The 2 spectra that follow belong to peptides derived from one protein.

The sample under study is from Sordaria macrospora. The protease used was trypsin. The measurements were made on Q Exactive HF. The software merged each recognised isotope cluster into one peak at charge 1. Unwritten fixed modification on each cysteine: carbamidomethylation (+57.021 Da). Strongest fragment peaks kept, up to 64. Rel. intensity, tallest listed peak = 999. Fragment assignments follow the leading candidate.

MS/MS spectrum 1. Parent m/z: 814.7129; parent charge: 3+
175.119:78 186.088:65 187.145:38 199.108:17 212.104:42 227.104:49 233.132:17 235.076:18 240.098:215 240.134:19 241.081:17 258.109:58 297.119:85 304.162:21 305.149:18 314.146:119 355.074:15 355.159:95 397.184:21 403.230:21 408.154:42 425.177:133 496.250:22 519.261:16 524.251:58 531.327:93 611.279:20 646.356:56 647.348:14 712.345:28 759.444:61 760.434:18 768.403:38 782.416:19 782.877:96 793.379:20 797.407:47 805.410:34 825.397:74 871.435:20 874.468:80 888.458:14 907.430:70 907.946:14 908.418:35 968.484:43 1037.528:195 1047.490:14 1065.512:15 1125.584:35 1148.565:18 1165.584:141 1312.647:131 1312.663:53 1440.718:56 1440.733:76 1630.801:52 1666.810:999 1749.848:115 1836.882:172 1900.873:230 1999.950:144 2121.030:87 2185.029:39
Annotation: y1 at 175.119, internal-QG at 186.088, internal-PE-CO at 199.108, internal-PE at 227.104, internal-SM[Oxidation] at 235.076, b2-H2O at 240.098, b2-NH3 at 241.081, b2 at 258.109, b3-H2O at 297.119, y2 at 304.162, internal-QGQ at 314.146, internal-PEQ at 355.159, y3 at 403.230, b4-H2O at 425.177, y8^2 at 519.261, b5-H2O at 524.251, y4 at 531.327, b6-H2O at 611.279, y5 at 646.356, y11-NH3^2 at 712.345, y6 at 759.444, p-CH4SO^3 at 793.379, y13-NH3^2 at 825.397, y7 at 874.468, y14^2 at 907.430, y8 at 1037.528, y9-NH3 at 1148.565, y9 at 1165.584, y10 at 1312.647, y11 at 1440.718, y13 at 1666.810, y14-CH4SO at 1749.848, y15-CH4SO at 1836.882, y15 at 1900.873, y16 at 1999.950, y18-CH4SO at 2121.030, y18 at 2185.029
Possible identities:
  EQGQVSM[Oxidation]PEQFQYDIDKVER - secure

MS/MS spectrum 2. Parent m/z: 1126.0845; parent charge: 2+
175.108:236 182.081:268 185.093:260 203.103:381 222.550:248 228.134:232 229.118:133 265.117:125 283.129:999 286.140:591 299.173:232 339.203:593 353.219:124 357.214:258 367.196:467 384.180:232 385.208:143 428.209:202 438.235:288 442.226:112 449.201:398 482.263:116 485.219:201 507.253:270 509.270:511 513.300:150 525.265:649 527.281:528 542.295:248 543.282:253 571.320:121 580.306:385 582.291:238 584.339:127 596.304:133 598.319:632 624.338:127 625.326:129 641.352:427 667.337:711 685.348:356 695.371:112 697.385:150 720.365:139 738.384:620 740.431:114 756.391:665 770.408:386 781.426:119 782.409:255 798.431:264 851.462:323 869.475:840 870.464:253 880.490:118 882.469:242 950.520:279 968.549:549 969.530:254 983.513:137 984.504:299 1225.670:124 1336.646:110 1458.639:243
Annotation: internal-TT-CO at 175.108, y1 at 182.081, internal-TT-H2O at 185.093, internal-TT at 203.103, internal-NL at 228.134, b2 at 229.118, y2-H2O at 265.117, y2 at 283.129, b3 at 286.140, internal-GVAA at 299.173, a4 at 357.214, b4-H2O at 367.196, y3 at 384.180, b4 at 385.208, b5-H2O at 438.235, y4 at 485.219, b6-H2O at 509.270, b6 at 527.281, b7-H2O at 580.306, b7 at 598.319, b8-H2O at 667.337, b8 at 685.348, b9-H2O at 738.384, b9 at 756.391, b10-H2O at 851.462, b10 at 869.475, b11-H2O at 950.520, b11 at 968.549, b14 at 1225.670
Possible identities:
  EVGVAAASALVSGLGNLGSITTTY - probable

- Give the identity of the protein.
  Major facilitator superfamily (MFS) profile domain-containing protein (SMACR_08346, A0A8S8ZNA1).

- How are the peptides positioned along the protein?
  EQGQVSMPEQFQYDIDKVER (41-60), EVGVAAASALVSGLGNLGSITTTY (444-467).

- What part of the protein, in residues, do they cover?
  Residues covered: 44; residues in the protein: 558; coverage: 8%.